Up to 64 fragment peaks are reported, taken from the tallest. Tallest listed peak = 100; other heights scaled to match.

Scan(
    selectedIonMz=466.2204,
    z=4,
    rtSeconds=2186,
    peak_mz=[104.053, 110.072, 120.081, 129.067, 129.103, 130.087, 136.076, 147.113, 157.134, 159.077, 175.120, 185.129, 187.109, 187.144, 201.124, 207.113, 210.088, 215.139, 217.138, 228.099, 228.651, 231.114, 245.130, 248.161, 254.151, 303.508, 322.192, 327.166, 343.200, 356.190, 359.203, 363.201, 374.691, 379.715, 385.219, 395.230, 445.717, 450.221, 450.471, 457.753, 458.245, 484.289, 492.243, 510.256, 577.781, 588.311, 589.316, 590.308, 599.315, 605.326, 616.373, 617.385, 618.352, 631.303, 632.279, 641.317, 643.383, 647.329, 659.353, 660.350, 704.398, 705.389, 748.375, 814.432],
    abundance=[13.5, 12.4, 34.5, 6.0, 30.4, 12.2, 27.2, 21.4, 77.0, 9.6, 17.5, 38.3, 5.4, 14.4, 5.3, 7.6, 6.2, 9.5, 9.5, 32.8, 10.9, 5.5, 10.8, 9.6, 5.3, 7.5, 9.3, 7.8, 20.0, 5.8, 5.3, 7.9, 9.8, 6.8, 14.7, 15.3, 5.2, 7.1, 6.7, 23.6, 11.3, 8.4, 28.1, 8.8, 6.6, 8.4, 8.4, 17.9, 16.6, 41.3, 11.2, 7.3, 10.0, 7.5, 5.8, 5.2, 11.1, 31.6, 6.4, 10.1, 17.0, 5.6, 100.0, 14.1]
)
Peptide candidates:
- IRDVDMAKEM[+15.9949]M[+15.9949]DFTK	uncertain, 45%
- IRDVDM[+15.9949]AKEM[+15.9949]MDFTK	outside chance, 30%
- IRDVDM[+15.9949]AKEMM[+15.9949]DFTK	outside chance, 25%
From protein: Flagellin (KB449_35815, A0ABT6TU15); Location: 497-511
Marked peaks for the first candidate: 104.053 = immonium M; 120.081 = immonium F; 129.103 = y1-H2O; 130.087 = y1-NH3; 147.113 = y1; 248.161 = y2; 385.219 = b3; 395.230 = y3; 450.221 = prec-CH4SO++++; 450.471 = prec-CH4SO++++ 13C; 484.289 = b4; 492.243 = y4-H2O; 510.256 = y4; 599.315 = b5; 632.279 = y10++

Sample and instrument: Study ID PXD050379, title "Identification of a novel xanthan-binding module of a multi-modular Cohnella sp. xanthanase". In terms of species, the sample is from Cohnella sp. Experimental condition: strain: 56 VKM B-36720; genome: JAZDQE000000000; material: culture supernatant (secretome); extract: in-gel tryptic digest. Protease: trypsin. The peptide ions were fragmented by HCD; the mass spectrometer was Q Exactive HF.